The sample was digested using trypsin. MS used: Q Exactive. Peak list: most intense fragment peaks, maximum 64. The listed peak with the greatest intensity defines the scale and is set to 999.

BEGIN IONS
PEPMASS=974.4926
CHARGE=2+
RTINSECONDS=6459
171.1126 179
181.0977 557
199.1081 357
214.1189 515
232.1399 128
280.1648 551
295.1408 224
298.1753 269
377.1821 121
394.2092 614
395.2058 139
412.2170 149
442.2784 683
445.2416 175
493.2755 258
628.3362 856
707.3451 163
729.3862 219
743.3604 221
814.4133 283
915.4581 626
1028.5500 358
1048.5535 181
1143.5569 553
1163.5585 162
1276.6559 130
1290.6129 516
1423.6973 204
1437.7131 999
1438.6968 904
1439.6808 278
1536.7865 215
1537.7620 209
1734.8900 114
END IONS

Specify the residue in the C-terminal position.
The residue is arginine (R).

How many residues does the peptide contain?
18 residues in total.

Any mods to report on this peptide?
No, nothing to report.

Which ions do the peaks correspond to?
y_2 = 232.1399 | y_4 = 442.2784 | y_6 = 628.3362 | y_7 = 743.3604 | y_8 = 814.4133 | y_9 = 915.4581 | y_10 = 1028.5500 | y_11 = 1143.5569 | y_12 = 1290.6129 | y_13 = 1437.7131 | y_14 = 1536.7865 | y_16 = 1734.8900 | b_2 = 214.1189 | b_4 = 412.2170 | b_4-H2O = 394.2092 | b_5-H2O = 493.2755 | int. LG = 171.1126 | int. PT-H2O = 181.0977 | int. PT = 199.1081 | int. PTV-H2O = 280.1648 | int. PTV = 298.1753 | int. PTVFFD = 707.3451

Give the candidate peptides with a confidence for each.
VNPTVFFDITADGEPLGR
Probability: 99%
Not ruled out: nothing close